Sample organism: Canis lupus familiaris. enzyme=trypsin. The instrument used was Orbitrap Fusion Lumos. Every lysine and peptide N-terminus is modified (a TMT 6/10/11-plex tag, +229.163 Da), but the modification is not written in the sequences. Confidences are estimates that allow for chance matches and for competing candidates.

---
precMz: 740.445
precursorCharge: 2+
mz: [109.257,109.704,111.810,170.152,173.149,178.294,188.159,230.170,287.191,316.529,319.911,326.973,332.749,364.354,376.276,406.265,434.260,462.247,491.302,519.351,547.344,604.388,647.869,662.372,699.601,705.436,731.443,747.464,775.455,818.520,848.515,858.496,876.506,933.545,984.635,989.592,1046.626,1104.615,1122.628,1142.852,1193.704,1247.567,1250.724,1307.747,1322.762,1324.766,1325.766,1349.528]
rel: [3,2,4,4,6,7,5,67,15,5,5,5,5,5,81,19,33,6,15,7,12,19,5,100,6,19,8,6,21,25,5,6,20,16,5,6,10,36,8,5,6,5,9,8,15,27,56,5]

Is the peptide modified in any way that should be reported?
The answer is no.

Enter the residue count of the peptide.
9 residues.

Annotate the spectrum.
y1 = 376.276 | y2 = 491.302 | y3 = 604.388 | y4 = 705.436 | y5 = 818.520 | y6 = 933.545 | y7 = 1046.626 | y8 = 1193.704 | b1 = 287.191 | b2 = 434.260 | b3 = 547.344 | b4 = 662.372 | b5 = 775.455 | b6 = 876.506 | b7 = 989.592 | b8 = 1104.615 | b6-H2O = 858.496 | a2 = 406.265 | a3 = 519.351 | a5 = 747.464 | prec-H2O²⁺ = 731.443 | whole tag = 230.170

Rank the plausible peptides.
- GFIDLTLDK	secure, 99%

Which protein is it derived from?
Interferon-related developmental regulator 1 (LSMEM1, A0A8C0SR51), residues 85 to 93 (shared; other genes: 1).

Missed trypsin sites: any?
The peptide contains none.